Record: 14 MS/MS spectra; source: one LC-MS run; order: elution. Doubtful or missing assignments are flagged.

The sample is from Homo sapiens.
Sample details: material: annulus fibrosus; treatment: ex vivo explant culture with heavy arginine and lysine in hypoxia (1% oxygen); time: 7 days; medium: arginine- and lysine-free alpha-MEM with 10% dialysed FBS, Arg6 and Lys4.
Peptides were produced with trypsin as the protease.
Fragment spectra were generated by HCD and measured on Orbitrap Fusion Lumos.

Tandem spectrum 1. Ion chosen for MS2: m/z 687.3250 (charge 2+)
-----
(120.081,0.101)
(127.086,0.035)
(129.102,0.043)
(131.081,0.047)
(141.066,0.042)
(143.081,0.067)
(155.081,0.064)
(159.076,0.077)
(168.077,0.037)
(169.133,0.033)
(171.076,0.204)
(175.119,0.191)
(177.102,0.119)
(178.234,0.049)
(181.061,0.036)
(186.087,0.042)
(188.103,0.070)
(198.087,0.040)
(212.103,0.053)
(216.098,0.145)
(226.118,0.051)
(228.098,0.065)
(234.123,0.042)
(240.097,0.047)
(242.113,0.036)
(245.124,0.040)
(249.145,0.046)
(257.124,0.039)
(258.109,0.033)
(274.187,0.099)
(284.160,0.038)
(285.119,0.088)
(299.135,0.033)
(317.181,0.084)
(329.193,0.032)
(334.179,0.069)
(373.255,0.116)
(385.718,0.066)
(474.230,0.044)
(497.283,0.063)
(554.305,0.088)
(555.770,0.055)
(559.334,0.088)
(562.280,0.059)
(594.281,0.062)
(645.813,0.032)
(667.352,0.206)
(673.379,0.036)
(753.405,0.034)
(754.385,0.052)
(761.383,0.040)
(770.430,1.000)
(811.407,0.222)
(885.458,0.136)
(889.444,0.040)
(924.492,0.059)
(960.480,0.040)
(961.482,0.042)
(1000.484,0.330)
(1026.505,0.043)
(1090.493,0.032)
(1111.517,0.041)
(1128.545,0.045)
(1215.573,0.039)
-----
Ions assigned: 770.430 [y6], 1000.484 [y8], 175.119 [y1], 216.098 [internal-SQ], 885.458 [y7], 373.255 [y3], 274.187 [y2], 559.334 [y4], 159.076 [b2], 188.103 [internal-SQ-CO], 385.718 [y6++], 228.098 [b3-H2O], 555.770 [y9-H2O++], 212.103 [internal-PN], 131.081 [a2], 1128.545 [y9], 141.066 [b2-H2O], 1111.517 [y9-NH3], 198.087 [internal-SQ-H2O], 1215.573 [y10], 673.379 [y5], 753.405 [y6-NH3]
Top candidate: GTSQN(deam)DPNWVVR
Reliability: secure
Precursor mass error: -1.2 ppm | Backbone bonds with an ion: 10 of 11 | Order not fixed by the main ion series: G1-T2

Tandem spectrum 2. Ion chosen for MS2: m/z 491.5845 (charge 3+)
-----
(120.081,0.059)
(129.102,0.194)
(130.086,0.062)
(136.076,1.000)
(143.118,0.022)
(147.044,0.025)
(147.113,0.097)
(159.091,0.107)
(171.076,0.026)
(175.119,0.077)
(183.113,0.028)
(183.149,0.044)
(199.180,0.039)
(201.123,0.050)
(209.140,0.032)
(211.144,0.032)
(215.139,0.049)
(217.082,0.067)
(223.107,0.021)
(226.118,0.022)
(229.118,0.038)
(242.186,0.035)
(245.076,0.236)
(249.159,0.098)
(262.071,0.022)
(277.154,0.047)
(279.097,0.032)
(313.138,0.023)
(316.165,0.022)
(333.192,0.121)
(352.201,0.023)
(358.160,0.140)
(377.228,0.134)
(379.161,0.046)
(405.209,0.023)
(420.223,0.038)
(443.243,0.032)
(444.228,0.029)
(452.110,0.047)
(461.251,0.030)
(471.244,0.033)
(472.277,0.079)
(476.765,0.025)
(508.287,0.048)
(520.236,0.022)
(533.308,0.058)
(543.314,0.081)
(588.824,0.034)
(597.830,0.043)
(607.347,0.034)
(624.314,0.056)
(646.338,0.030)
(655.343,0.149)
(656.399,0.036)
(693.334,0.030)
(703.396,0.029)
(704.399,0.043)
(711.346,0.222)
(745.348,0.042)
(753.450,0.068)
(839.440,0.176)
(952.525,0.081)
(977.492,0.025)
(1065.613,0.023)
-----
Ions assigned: 136.076 [imm(Y)], 245.076 [internal-N(deam)E], 711.346 [y5], 129.102 [y1-H2O], 839.440 [y6], 655.343 [y10++], 358.160 [internal-N(deam)EL], 333.192 [y2], 159.091 [imm(W)], 147.113 [y1], 952.525 [y7], 217.082 [internal-N(deam)E-CO], 130.086 [y1-NH3], 533.308 [y8++], 624.314 [y4], 379.161 [internal-SYQ], 597.830 [y9++], 420.223 [y6++], 242.186 [internal-LK], 588.824 [y9-H2O++], 471.244 [internal-N(deam)ELL], 443.243 [y3-H2O], 279.097 [b2], 461.251 [y3], 693.334 [y5-H2O], 646.338 [y10-H2O++], 444.228 [y3-NH3], 476.765 [y7++], 1065.613 [y8], 316.165 [y2-NH3], 262.071 [b2-NH3]
Top candidate: YN(deam)ELLKSYQWK
Reliability: secure
Precursor mass error: -2.1 ppm | Backbone bonds with an ion: 10 of 10 | Order not fixed by the main ion series: none

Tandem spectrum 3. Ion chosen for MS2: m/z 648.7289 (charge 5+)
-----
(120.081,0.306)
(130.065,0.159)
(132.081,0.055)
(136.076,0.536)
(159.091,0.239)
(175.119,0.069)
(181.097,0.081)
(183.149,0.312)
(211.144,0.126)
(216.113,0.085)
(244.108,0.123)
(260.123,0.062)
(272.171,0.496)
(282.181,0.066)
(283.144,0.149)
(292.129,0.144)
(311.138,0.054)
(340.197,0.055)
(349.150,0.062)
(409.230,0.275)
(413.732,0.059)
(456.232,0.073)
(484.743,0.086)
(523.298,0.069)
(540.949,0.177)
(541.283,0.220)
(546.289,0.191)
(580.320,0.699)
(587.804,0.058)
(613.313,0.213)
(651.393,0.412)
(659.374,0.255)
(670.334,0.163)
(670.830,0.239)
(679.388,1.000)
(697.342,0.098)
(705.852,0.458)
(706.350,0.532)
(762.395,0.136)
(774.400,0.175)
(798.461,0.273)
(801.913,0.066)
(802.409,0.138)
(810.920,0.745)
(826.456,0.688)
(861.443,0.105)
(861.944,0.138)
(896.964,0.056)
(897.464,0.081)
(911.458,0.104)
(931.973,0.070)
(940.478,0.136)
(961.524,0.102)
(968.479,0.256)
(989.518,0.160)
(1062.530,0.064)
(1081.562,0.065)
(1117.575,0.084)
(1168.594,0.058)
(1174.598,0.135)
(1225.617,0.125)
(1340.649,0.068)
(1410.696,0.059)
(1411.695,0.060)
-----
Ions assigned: 272.171 [y2], 120.081 [imm(F)], 968.479 [b8], 159.091 [imm(W)], 541.283 [b9++], 940.478 [a8], 484.743 [b8++], 897.464 [y7-H2O], 175.119 [y1], 1081.562 [b9], 1168.594 [b10]
Top candidate: FFSMARDLLSWMESIIRQIETQERPR
Reliability: outside chance

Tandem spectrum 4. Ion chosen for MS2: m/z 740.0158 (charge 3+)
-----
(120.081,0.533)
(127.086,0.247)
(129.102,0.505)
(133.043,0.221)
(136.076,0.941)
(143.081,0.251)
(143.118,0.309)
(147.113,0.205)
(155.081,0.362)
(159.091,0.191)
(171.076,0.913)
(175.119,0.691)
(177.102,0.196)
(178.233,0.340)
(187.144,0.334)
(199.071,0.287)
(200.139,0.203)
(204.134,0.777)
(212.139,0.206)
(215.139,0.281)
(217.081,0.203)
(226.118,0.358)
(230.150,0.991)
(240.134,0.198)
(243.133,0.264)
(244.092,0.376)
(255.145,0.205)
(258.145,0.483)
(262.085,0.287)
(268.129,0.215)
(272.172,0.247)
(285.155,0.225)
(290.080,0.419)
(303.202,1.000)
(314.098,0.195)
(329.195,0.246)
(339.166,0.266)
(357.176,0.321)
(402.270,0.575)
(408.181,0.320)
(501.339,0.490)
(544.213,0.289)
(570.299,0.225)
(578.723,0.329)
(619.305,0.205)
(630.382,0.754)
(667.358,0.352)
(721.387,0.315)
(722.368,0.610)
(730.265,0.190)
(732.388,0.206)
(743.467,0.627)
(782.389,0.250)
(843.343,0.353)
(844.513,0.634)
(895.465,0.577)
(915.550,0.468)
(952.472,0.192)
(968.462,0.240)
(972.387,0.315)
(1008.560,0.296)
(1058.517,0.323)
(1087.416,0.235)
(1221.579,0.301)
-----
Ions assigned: -
Top candidate: unassigned

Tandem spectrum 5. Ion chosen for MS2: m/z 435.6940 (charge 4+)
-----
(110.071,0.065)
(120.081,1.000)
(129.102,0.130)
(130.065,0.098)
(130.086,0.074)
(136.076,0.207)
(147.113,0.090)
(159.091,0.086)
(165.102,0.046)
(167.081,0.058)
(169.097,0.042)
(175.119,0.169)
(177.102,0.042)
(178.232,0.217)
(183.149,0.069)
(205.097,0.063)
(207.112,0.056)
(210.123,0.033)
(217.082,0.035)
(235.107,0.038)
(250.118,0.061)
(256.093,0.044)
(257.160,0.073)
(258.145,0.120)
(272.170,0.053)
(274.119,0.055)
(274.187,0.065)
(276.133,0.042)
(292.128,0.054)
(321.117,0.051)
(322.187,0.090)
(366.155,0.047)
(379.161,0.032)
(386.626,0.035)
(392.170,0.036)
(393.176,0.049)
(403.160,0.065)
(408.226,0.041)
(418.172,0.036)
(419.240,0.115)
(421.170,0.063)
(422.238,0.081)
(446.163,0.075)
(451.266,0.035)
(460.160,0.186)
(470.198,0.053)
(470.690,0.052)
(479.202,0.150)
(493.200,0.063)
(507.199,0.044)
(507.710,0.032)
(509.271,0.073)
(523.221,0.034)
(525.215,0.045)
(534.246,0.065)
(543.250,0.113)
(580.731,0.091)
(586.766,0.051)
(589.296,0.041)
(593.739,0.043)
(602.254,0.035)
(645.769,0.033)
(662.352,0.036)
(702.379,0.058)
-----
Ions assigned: 120.081 [imm(F)], 129.102 [y1-H2O], 258.145 [y2-NH3], 543.250 [y9++], 147.113 [y1], 422.238 [y3], 130.086 [y1-NH3], 509.271 [y4], 257.160 [y2-H2O], 403.160 [b4-H2O], 534.246 [y9-H2O++], 421.170 [b4], 205.097 [b2], 274.119 [b3-H2O], 292.128 [b3], 586.766 [y10++], 393.176 [a4], 177.102 [a2]
Top candidate: FGSEFSPELQASFQK plus a calcium ion in place of two protons (+37.947 Da), site not determined
Reliability: probable

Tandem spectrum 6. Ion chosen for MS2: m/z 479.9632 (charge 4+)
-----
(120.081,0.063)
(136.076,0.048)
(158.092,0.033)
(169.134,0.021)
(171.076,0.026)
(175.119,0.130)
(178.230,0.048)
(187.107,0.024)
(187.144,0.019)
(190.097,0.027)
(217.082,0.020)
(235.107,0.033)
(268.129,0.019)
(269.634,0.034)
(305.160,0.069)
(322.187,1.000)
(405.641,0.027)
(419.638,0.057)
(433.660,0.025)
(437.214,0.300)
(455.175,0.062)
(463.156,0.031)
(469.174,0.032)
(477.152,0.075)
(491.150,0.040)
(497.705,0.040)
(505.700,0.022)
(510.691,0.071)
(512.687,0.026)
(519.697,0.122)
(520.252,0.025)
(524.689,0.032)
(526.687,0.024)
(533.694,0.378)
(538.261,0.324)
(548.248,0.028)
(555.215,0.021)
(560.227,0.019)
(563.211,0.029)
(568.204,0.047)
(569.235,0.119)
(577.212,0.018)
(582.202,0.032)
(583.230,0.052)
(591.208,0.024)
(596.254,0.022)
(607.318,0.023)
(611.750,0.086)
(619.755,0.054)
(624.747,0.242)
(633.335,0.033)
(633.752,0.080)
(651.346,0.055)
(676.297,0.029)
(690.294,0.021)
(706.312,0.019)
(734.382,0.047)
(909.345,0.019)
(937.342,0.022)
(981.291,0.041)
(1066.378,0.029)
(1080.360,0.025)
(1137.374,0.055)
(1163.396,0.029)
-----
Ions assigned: 322.187 [y2], 538.261 [y4], 437.214 [y3], 175.119 [y1], 305.160 [y2-NH3], 120.081 [imm(F)], 651.346 [y5], 734.382 [y6-H2O], 269.634 [y4++], 158.092 [y1-NH3], 633.335 [y5-H2O], 1066.378 [b9], 520.252 [y4-H2O], 937.342 [b8], 217.082 [internal-TD], 909.345 [a8], 706.312 [y12-H2O++]
Top candidate: IDVC(cam)PENAEVTLTDFR and a calcium ion in place of two protons (+37.947 Da), position not fixed by the fragments
Reliability: uncertain

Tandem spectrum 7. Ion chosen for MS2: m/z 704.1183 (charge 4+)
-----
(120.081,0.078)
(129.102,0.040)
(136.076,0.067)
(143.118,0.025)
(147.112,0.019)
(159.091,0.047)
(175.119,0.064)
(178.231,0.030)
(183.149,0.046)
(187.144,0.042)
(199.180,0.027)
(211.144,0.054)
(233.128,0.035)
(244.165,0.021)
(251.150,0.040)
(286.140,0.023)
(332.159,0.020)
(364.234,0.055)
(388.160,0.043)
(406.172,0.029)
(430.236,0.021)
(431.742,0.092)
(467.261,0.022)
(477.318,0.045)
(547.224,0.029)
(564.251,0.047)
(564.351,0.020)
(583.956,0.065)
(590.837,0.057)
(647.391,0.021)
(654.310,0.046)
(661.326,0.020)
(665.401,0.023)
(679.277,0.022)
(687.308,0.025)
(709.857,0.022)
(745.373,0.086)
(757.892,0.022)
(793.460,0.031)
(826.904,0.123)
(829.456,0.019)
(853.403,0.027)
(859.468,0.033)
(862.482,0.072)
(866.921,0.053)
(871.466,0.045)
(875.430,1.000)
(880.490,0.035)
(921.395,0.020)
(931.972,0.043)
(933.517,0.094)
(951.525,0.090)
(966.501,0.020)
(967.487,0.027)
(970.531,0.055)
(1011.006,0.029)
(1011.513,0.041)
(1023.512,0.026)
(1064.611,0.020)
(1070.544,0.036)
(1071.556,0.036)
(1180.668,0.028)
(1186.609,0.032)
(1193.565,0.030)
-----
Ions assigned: 875.430 [y14++], 826.904 [y13++], 933.517 [b9-H2O], 431.742 [b8-H2O++], 951.525 [b9], 745.373 [y12++], 862.482 [b8-H2O], 136.076 [imm(Y)], 583.956 [y14+++], 175.119 [y1], 364.234 [b3], 211.144 [internal-IP], 866.921 [y14-NH3++], 564.251 [y4], 159.091 [imm(W)], 183.149 [internal-IP-CO], 477.318 [b4], 931.972 [y15++], 1011.513 [y17++ M+1], 251.150 [b2], 880.490 [b8], 793.460 [b7], 1011.006 [y17++], 547.224 [y4-NH3], 967.487 [y16++], 665.401 [b6], 709.857 [y11++], 679.277 [y5], 467.261 [b9-H2O++], 647.391 [b6-H2O], 564.351 [b5], 1064.611 [b10], 332.159 [internal-PYA]
Top candidate: IHLISTQSAIPYALRVELEDW(diox)NGR
Reliability: probable
Precursor mass error: -2.4 ppm | Backbone bonds with an ion: 15 of 23 | Order not fixed by the main ion series: I1-H2, L14-E19, W21-G23

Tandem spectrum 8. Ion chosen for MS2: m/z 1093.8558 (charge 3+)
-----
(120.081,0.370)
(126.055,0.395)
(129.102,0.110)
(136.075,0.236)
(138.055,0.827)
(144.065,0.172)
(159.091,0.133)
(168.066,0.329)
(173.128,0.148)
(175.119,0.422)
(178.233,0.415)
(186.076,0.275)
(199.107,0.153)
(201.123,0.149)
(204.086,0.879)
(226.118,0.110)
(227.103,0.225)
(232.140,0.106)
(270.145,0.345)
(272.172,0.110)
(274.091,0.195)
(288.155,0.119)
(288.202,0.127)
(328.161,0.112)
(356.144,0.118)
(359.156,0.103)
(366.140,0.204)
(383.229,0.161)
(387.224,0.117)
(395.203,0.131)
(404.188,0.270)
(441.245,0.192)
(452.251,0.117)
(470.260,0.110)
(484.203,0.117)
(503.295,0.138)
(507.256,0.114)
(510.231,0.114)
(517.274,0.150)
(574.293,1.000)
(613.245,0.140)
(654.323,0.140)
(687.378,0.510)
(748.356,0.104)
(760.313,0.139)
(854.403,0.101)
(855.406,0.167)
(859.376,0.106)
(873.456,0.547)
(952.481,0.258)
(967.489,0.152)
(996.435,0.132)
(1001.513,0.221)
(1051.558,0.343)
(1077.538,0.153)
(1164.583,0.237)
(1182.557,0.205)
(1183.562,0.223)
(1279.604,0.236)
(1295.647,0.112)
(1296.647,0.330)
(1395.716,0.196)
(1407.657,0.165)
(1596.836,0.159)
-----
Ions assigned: 574.293 [y5], 873.456 [y7], 687.378 [y6], 175.119 [y1], 120.081 [imm(F)], 270.145 [b3-H2O], 404.188 [y3], 1164.583 [y9], 136.075 [imm(Y)], 1279.604 [y10], 1001.513 [y8], 1407.657 [y11], 383.229 [b4-H2O], 517.274 [y4], 201.123 [b2], 173.128 [a2], 613.245 [internal-PEEQE], 760.313 [internal-PEEQEF], 159.091 [imm(W)], 288.155 [b3], 356.144 [internal-PEE], 387.224 [internal-SSIV], 484.203 [internal-PEEQ], 328.161 [internal-VNN]
Top candidate: LSSIVTPEEQEFVNNNAQDYQWIGLNDR
Reliability: probable
Precursor mass error: -0.7 ppm | Backbone bonds with an ion: 12 of 27 | Order not fixed by the main ion series: L1-S2, I4-A17, N26-D27

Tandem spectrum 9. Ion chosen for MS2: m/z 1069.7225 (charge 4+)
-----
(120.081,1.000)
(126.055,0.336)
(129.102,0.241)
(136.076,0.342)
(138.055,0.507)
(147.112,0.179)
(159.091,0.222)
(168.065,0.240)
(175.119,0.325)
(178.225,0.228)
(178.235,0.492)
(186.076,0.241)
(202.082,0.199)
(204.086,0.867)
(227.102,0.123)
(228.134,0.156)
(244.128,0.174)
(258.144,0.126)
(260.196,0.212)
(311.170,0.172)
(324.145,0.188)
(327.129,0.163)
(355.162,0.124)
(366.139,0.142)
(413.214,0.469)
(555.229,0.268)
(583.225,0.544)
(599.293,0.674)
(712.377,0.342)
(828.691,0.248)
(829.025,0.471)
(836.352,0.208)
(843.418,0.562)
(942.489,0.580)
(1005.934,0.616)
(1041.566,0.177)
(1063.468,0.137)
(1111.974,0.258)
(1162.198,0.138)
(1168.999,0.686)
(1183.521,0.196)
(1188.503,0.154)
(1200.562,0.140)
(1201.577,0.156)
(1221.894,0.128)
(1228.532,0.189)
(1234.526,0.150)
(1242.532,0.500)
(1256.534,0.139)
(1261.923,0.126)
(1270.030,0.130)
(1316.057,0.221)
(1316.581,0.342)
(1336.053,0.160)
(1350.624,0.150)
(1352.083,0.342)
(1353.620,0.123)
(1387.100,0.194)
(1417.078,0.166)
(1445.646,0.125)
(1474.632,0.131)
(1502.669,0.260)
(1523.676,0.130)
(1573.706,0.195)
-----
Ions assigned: 120.081 [imm(F)], 1168.999 [b19++], 599.293 [y4], 1005.934 [b16++], 942.489 [y7], 843.418 [y6], 583.225 [b5], 1242.532 [b20++], 829.025 [b20+++ M+1], 413.214 [y3], 712.377 [y5], 555.229 [a5], 1502.669 [y12], 1111.974 [b18++], 828.691 [b20+++], 129.102 [y1-H2O], 159.091 [imm(W)], 1316.057 [b21++], 836.352 [b13++], 1573.706 [y13], 1387.100 [b23++], 324.145 [internal-WH], 147.112 [y1], 327.129 [internal-PDN], 1201.577 [y9], 1188.503 [b30+++], 258.144 [y2-H2O], 1445.646 [y11]
Top candidate: WSDGHPMQFENWRPNQPDNFFAAGEDC(cam)VVMIWHEK isolated at M+1
Reliability: secure
Backbone bonds with an ion: 17 of 34 | Order not fixed by the main ion series: W1-H5, P6-R13, P14-Q16, P17-D18, E25-D26, C27-V28, H33-E34

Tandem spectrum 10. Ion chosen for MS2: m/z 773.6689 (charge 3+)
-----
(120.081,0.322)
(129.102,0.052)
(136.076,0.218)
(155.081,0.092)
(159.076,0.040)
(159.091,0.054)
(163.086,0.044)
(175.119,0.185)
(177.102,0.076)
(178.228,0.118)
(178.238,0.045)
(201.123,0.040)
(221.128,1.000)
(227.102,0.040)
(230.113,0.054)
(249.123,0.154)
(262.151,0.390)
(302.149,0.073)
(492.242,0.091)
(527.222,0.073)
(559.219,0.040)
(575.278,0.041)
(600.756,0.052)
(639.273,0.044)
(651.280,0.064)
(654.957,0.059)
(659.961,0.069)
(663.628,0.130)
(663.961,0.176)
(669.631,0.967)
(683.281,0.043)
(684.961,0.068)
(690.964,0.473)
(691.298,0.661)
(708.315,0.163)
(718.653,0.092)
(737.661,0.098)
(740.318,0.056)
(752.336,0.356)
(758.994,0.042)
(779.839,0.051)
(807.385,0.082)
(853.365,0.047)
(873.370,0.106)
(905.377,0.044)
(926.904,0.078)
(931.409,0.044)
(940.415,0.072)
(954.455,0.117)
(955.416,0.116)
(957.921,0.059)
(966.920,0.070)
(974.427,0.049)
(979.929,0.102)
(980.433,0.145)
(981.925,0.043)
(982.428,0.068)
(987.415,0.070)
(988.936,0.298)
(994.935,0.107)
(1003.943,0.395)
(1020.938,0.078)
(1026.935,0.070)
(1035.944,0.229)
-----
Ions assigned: 221.128 [a2], 691.298 [y18+++ M+1], 690.964 [y18+++], 262.151 [y2], 120.081 [imm(F)], 1035.944 [y18++], 175.119 [y1], 708.315 [y6], 249.123 [b2], 954.455 [y8], 492.242 [y4], 807.385 [y7], 1026.935 [y18-H2O++]
Top candidate: TFP(ox)GFFSPMLGEFVSETESR plus a calcium ion in place of two protons (+37.947 Da), site not determined
Reliability: outside chance
Next best: TFPGFFSPM(ox)LGEFVSETESR + a calcium ion in place of two protons (+37.947 Da) (site open) - outside chance
Positional isomers that this scan does not fully resolve.

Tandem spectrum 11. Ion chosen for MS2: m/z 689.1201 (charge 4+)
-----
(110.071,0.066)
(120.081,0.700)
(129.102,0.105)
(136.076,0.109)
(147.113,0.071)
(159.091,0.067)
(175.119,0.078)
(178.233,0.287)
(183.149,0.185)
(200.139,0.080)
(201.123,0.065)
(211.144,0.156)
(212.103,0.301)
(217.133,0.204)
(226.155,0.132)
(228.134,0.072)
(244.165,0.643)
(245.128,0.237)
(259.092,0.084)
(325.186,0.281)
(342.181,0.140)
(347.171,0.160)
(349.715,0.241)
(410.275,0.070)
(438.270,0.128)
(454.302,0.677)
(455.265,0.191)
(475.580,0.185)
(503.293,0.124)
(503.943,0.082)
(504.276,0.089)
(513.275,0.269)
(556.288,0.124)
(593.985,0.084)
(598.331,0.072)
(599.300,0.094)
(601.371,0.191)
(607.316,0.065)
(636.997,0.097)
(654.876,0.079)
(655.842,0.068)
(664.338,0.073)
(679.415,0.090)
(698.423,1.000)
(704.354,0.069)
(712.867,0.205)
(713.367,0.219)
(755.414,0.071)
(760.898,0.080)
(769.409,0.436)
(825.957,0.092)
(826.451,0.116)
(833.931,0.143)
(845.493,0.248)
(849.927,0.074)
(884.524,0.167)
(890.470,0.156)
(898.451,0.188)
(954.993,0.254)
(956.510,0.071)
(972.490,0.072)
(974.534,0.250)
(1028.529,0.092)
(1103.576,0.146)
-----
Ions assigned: 698.423 [y6], 120.081 [imm(F)], 454.302 [y4], 244.165 [y2], 769.409 [b13++], 212.103 [internal-PN], 325.186 [b3], 513.275 [b13+++], 954.993 [b16++], 974.534 [y8], 845.493 [y7], 349.715 [y6++], 245.128 [internal-FP], 217.133 [internal-FP-CO], 455.265 [internal-PFPL], 601.371 [y5], 183.149 [a2], 211.144 [b2], 890.470 [b15++], 1103.576 [y9], 342.181 [internal-PFP], 226.155 [y2-H2O], 438.270 [b4], 129.102 [y1-H2O], 636.997 [b16+++], 825.957 [b14++], 1028.529 [b17++], 679.415 [b6], 593.985 [b15+++], 259.092 [internal-EE], 760.898 [b13-NH3++], 200.139 [internal-NL-CO], 654.876 [b11++], 228.134 [internal-NL], 972.490 [y16-H2O++], 147.113 [y1], 410.275 [a4], 110.071 [imm(H)]
Top candidate: LPNLLQLHLEHNN(deam)LEEFPFPLPK
Reliability: uncertain
Next best: LPNLLQLHLEHN(deam)NLEEFPFPLPK - uncertain
Positional isomers that this scan does not fully resolve.

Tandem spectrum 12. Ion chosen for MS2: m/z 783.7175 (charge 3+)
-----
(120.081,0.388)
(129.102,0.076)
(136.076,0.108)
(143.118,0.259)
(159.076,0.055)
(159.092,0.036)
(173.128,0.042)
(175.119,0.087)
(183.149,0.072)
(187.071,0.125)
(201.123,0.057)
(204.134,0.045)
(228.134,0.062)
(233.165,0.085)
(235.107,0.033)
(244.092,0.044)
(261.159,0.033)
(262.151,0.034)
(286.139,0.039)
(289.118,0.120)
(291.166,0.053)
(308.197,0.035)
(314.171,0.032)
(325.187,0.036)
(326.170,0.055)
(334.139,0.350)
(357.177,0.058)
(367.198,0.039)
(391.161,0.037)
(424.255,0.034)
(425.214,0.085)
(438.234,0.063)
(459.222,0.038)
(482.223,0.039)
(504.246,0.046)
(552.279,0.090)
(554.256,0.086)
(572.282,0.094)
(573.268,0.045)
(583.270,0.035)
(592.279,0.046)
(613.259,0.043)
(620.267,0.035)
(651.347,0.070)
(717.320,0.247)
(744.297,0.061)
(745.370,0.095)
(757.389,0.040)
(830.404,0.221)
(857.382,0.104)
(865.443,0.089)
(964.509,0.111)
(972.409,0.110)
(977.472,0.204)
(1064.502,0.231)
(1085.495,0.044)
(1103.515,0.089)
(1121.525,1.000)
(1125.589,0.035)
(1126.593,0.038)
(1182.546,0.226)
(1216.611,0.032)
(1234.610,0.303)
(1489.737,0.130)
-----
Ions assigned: -
Top candidate: none found

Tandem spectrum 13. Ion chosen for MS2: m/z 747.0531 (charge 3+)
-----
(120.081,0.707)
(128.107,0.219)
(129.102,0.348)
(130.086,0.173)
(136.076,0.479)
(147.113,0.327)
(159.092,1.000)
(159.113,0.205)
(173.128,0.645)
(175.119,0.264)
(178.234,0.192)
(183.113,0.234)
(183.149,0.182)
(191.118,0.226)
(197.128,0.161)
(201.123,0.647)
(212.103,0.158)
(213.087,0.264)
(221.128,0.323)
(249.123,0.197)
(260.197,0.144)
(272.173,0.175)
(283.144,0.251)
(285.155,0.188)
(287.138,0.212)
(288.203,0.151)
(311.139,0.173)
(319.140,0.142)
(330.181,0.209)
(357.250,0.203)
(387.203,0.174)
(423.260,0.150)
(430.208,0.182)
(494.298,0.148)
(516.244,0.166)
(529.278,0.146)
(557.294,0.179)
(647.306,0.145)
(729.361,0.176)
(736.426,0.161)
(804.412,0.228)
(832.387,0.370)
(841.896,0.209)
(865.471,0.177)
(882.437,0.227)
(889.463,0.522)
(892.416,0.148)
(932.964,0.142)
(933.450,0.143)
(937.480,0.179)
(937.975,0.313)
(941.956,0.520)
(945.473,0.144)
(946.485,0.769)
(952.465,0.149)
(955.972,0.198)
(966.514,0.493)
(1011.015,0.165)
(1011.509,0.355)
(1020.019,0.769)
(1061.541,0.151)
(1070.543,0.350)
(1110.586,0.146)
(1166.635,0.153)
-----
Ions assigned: 946.485 [y17++], 1020.019 [y18++], 120.081 [imm(F)], 201.123 [b2], 173.128 [a2], 889.463 [y16++], 1011.509 [y18-NH3++], 1070.543 [y19++], 129.102 [y1-H2O], 147.113 [y1], 221.128 [internal-TF-CO], 937.975 [y17-NH3++], 183.113 [b2-H2O], 804.412 [y14++], 330.181 [b3-H2O], 357.250 [y3], 249.123 [internal-TF], 285.155 [internal-NGL], 937.480 [y17-H2O++], 729.361 [b7-NH3], 130.086 [y1-NH3], 1011.015 [y18-H2O++], 212.103 [internal-NP], 1061.541 [y19-H2O++], 892.416 [y8-NH3], 260.197 [y2], 319.140 [internal-FNG]
Top candidate: VTFNGLNQMIVIELGTNPLK plus a calcium ion in place of two protons (+37.947 Da), site not determined
Reliability: uncertain

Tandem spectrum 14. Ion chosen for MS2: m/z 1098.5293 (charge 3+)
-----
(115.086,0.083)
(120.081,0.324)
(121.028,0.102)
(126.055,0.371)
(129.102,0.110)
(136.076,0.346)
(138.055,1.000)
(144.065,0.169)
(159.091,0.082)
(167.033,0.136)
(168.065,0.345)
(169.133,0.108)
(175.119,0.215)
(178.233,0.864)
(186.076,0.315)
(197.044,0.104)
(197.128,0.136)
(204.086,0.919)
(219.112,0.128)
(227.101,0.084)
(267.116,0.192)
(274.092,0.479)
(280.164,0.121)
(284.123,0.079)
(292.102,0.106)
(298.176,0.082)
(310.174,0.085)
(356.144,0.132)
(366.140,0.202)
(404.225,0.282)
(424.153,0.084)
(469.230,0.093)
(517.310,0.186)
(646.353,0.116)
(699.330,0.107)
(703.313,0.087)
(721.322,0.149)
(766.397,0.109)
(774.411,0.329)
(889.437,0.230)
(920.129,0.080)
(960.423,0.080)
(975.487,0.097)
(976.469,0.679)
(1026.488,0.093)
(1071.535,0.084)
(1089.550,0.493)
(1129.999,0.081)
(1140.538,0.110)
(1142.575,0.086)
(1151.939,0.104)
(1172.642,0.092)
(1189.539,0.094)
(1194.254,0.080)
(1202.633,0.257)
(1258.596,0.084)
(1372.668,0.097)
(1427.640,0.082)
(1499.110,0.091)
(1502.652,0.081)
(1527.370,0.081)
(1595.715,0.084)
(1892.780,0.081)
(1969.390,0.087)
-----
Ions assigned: 976.469 [y8], 1089.550 [y9], 136.076 [imm(Y)], 774.411 [y6], 120.081 [imm(F)], 404.225 [y3], 1202.633 [y10], 889.437 [y7], 175.119 [y1], 267.116 [a2], 517.310 [y4], 721.322 [b6], 356.144 [internal-PEE], 280.164 [internal-PVT-H2O], 646.353 [y5], 1189.539 [b10], 469.230 [internal-PEEI], 703.313 [b6-H2O], 424.153 [b3], 1071.535 [y9-H2O], 298.176 [internal-PVT]
Top candidate: YMEPVTPEEIFTFIDDYLLSN(deam)QELTQR isolated at M+1
Reliability: probable
Backbone bonds with an ion: 12 of 26 | Order not fixed by the main ion series: Y1-E3, P4-T6, P7-I10, F11-Y17, T25-Q26